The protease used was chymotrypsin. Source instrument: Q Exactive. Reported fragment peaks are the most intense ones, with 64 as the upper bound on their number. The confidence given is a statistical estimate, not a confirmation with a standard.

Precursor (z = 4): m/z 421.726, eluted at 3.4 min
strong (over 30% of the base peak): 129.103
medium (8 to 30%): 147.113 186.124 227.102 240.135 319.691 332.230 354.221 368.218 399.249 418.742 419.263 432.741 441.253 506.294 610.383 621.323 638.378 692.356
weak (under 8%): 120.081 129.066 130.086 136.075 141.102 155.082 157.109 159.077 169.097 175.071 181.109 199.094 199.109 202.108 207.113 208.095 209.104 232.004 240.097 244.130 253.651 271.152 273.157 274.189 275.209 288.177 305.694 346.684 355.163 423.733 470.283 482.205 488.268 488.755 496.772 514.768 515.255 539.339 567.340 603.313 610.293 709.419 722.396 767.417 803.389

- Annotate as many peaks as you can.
  147.113 y1 +K | 275.209 y2 +K | 332.230 y3 +G | 419.263 y4 +S | 506.294 y5 +S | 253.651 y5^2 | 621.323 y6 +D | 692.356 y7 +A | 346.684 y7^2 | 271.152 b2 +RN | 399.249 b3 +K | 567.340 b5 +PA | 638.378 b6 +A | 319.691 b6^2 | 368.218 b7^2 +P | 432.741 b8^2 +E | 496.772 b9^2 +Q | 129.103 y1-18 | 130.086 y1-17 | 603.313 y6-18 | 803.389 y8-17 | 515.255 y10-17^2 | 423.733 b8-18^2 | 610.383 a6 | 240.135 int. PAA | 273.157 int. SGK | 355.163 int. PEQ

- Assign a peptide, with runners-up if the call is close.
  RNKPAAPEQADSSGKK
Certainty: 99%

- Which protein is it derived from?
  Membrane protein insertase YidC (oxaA, A0A0K2G780), residues 548 to 563.

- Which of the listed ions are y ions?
  y1, y2, y3, y4, y5, y6 and y7.

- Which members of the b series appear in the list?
  b2, b3, b5, b6, b7, b8 and b9.

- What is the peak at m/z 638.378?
  For m/z 638.378, the assignment is b6: the first 6 residues (RNKPAA), charge 1+.